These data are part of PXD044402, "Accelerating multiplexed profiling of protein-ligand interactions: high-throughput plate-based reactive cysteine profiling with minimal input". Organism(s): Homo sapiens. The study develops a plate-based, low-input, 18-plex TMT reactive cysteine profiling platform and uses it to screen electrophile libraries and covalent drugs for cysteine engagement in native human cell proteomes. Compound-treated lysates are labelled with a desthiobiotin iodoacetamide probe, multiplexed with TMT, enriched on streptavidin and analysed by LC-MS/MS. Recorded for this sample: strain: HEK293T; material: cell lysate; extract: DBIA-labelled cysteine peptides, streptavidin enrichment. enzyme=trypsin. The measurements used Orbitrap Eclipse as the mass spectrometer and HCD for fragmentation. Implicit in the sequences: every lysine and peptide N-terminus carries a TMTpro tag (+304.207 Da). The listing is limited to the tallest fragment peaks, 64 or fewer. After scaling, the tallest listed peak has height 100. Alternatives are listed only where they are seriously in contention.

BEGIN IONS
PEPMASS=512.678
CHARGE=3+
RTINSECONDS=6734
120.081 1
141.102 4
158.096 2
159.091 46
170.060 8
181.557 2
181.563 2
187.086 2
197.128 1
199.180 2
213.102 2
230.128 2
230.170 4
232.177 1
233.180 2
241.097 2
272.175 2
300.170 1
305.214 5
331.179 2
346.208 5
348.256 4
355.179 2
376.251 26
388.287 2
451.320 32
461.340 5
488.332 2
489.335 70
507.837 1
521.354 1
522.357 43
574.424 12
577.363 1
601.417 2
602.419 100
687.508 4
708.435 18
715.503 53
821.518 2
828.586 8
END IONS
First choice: ALIIIWAK
Estimated confidence: 99%
Alternatives: none
Mods: only the fixed ones
Chemical formula: C63[13C]14H128N12[15N]4O15
Calculated mass: 1535.0096 Da
Explained intensity: 90%
Bonds covered: 7 of 7
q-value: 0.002
Protein match: Gem-associated protein 4 (GEMIN4, P57678)
Position in protein: 69-76
Observed mass: 1535.012 Da
Order not shown by the fragments: none
Assigned peaks:
159.09: immonium W
272.18: internal IW-CO
300.17: internal IW
305.21: whole tag
346.21: y3-NH3++
348.26: a1+
376.25: b1+
451.32: y1+
461.34: a2+
489.34: b2+
522.36: y2+
574.42: a3+
602.42: b3+
687.51: a4+
708.44: y3+
715.50: b4+
821.52: y4+
828.59: b5+